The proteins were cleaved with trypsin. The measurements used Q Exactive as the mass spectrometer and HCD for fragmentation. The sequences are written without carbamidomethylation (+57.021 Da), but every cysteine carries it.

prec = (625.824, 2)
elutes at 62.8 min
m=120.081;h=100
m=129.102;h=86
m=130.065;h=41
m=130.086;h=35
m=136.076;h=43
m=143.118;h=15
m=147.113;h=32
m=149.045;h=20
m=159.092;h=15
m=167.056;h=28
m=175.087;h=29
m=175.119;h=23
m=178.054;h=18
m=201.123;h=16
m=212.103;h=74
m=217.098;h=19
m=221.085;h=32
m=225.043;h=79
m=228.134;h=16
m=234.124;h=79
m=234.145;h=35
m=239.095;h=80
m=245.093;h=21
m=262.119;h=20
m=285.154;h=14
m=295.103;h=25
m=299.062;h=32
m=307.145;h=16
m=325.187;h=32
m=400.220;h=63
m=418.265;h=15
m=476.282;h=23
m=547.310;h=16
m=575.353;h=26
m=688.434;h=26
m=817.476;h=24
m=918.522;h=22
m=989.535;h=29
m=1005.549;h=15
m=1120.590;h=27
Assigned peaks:
m/z 688.434: y6
m/z 575.353: y5
m/z 817.476: y7
m/z 476.282: y4
m/z 175.119: y1
m/z 918.522: y8
m/z 1005.549: y9
Best candidate: MNSTELVTISR
Reliability: 90%
Monoisotopic mass: 1249.6336 Da | Share of listed intensity explained: 12% | Measured neutral mass: 1249.633 Da | Residues whose order the peaks leave open: M1-N2, T8-S10